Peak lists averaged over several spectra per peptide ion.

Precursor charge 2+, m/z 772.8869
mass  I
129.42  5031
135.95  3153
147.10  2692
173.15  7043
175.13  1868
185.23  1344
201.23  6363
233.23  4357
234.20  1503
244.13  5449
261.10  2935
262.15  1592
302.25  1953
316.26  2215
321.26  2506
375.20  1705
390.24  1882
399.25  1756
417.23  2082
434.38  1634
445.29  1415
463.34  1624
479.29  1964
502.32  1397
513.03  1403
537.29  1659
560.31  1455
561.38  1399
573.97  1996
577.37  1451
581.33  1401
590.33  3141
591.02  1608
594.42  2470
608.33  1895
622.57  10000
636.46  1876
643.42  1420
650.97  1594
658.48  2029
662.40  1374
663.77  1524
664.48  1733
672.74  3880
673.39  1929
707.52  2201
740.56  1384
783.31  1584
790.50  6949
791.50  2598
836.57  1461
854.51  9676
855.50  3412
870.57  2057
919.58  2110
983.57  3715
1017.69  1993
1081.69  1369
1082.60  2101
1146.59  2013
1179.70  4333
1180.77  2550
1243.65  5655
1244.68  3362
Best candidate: SLTPYEFVEGM[+15.9949]KK, probability 99%
Molecular formula: C70H109N15O22S; Backbone bonds with an ion: 9 of 12; Residues the ladder does not order: S1-L2, G10-K12
Annotation:
mz,ion
135.95,Y immonium
147.10,y1
173.15,a2
201.23,b2
302.25,b3
399.25,b4
479.29,y4
573.97,y9 2+
590.33,y5-H2O
608.33,y5
622.57,y10 2+
672.74,y11 2+
673.39,b6-H2O
707.52,y6
854.51,y7
855.50,y7 iso1
919.58,b8-H2O
983.57,y8
1146.59,y9
1243.65,y10
1244.68,y10 iso1

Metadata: Taxonomy: Zea mays. Fragmentation technique: HCD. MS2 resolution: low (0.5 m/z tolerance).